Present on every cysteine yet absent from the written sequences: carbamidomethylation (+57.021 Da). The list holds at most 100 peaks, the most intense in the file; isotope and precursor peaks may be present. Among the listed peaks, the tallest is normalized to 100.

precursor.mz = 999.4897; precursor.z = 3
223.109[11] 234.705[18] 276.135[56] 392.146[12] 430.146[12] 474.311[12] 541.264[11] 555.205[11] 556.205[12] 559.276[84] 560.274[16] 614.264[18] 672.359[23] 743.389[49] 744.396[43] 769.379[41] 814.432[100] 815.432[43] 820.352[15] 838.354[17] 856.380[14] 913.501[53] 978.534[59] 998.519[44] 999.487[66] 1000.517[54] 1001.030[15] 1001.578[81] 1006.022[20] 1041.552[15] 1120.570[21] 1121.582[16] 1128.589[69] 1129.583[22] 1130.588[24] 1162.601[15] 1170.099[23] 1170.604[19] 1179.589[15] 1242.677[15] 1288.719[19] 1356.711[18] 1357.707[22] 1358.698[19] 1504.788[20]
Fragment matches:
mz,ion
559.276,y5
672.359,y6
743.389,y7
814.432,y8
913.501,y9
1041.552,y10
1128.589,y11
1356.711,y13
856.380,b9
541.264,y5-H2O
1162.601,y22-NH3²⁺
838.354,b9-H2O
223.109,a2
999.487,p³⁺
560.274,y5 isotope
744.396,y7 isotope
815.432,y8 isotope
1129.583,y11 isotope
1130.588,y11 2nd isotope
1357.707,y13 isotope
Proposed sequence: SYSSSSGSLMPSLENLDLSQVAAISN(-nh3)DLK
Match probability: 35%
Other possibilities: none in contention
Neutral mass: 2995.447 Da

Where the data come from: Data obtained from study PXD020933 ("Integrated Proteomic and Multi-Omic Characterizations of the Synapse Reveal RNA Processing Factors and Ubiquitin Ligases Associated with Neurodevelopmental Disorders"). The study covers Homo sapiens and Mus musculus. Conditions of this sample: strain: hiPSC-derived induced neurons; material: induced neurons; time: 3 weeks; extract: postsynaptic density fraction. Cleavage enzyme: trypsin. Instrument and fragmentation method: Q Exactive, HCD.